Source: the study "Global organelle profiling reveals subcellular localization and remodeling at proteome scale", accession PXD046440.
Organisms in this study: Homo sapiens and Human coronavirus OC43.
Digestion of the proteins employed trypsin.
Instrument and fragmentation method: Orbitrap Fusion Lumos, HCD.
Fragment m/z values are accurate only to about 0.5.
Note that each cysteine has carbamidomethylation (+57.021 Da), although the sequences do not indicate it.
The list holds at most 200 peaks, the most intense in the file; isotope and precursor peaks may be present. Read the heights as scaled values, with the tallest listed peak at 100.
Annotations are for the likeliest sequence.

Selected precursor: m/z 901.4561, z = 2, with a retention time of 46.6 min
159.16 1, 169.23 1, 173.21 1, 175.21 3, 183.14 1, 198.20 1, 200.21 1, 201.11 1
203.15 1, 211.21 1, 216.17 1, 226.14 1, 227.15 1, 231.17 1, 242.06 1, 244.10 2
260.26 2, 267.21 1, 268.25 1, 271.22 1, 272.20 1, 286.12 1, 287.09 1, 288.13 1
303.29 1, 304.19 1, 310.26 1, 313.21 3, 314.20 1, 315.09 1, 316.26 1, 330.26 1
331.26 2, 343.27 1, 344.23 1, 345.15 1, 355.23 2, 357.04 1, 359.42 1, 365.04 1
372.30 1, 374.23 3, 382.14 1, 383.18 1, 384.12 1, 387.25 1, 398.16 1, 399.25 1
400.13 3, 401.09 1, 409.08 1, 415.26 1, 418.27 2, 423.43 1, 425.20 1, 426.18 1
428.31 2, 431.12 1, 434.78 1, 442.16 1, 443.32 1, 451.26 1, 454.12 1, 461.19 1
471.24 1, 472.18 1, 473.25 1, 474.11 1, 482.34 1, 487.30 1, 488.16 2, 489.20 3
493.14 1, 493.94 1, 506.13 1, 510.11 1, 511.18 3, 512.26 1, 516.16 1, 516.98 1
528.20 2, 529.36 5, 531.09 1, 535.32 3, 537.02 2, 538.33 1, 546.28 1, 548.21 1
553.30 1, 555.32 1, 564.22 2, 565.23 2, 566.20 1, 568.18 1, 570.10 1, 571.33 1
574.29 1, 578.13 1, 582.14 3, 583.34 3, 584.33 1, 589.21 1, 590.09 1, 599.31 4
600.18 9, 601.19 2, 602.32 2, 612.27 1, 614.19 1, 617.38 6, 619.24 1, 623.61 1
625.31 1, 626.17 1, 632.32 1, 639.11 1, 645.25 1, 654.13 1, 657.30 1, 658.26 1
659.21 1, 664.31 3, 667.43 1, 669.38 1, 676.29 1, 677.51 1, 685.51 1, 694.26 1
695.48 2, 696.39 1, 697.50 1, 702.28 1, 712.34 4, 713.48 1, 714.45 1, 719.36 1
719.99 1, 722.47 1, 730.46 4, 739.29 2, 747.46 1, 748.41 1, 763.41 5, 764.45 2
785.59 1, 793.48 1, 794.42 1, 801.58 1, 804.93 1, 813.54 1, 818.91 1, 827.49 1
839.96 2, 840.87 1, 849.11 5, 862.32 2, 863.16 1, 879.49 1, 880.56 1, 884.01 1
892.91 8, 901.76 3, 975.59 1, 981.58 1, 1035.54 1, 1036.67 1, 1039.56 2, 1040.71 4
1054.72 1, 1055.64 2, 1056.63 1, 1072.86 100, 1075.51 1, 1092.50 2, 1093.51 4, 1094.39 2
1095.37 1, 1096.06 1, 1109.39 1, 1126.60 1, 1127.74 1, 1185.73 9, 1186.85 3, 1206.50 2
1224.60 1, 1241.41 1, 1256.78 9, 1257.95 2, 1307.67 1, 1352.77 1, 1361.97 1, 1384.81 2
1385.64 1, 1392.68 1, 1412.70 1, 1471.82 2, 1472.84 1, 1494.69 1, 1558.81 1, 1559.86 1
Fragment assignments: y1 (175.21), y4 (535.32), y5 (664.31), y6 (763.41), y9 (1072.86), y9²⁺ (537.02), y10 (1185.73), y11 (1256.78), y13 (1471.82), b2 (244.10), b3 (331.26), b6 (617.38), b7 (730.46), b10 (1039.56), b3-H2O (313.21), b4-H2O (400.13), b5-H2O (528.20), b5-NH3 (529.36), b6-H2O (599.31), b6-NH3 (600.18), b7-H2O (712.34), b4-H2O 13C (401.09), b6-NH3 13C (601.19), b7-H2O 13C (713.48), y6 13C (764.45), y10 13C (1186.85), y11 13C (1257.95), y13 13C (1472.84)
Candidates, best first:
1. QDSSQAIPLVVESCIR (confident)
Monoisotopic mass: 1800.9040 Da
Precursor mass error: -3.5 ppm
Explained intensity: 51%
Backbone bonds with an ion: 9 of 15
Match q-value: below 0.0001
Protein's organism: Homo sapiens
Order not fixed by the main ion series: Q1-D2, S4-Q5, P8-V10, S13-I15